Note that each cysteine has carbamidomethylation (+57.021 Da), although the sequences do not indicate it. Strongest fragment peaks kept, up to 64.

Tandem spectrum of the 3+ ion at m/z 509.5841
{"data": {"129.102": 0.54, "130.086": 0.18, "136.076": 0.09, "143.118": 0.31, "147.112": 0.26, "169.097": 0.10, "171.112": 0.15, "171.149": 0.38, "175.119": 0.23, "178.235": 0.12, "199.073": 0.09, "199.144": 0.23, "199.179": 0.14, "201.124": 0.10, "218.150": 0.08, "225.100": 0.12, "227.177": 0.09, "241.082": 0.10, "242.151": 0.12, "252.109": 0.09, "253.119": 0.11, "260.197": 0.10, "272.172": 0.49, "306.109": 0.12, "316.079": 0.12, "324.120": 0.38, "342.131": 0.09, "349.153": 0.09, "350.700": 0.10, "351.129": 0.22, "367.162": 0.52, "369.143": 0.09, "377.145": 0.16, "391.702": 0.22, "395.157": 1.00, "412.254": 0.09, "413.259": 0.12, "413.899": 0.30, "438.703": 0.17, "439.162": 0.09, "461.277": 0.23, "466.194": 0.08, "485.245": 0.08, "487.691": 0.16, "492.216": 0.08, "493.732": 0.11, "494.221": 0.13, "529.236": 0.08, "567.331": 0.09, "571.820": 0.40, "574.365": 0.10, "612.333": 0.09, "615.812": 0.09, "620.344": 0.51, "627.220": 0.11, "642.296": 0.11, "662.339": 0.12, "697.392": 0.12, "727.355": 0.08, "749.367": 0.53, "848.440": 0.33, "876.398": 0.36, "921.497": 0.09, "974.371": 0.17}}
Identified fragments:
- a2, 171.149
- y1, 175.119
- b2, 199.144
- y2, 272.172
- y5++, 306.109
- y8-H3PO4++, 438.703
- y3, 439.162
- y8++, 487.691
- internal QPHE, 492.216
- y11-H3PO4++, 615.812
- y6-H3PO4, 642.296
- y8-H3PO4, 876.398
- y8, 974.371
Rank 1: VVIIQPHEDGS[+79.9663]PR 99%
Modified residues: phosphorylation on S11 | Chemical formula: C63H104N19O23P | Calculated mass: 1525.7290 Da | Mass error: +1.0 ppm | Intensity explained: 22% | Source protein: Signal-induced proliferation-associated 1-like protein 2 (Sipa1l2, Q80TE4) | Residues: 1020-1032 | Species: Mus musculus | Neutral mass: 1525.730 Da | Residues the ladder does not order: I3-Q5, P6-E8, D9-G10

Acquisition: Sampled organism(s): Mus musculus. Protease: trypsin. These are HCD spectra acquired on Orbitrap Fusion Lumos.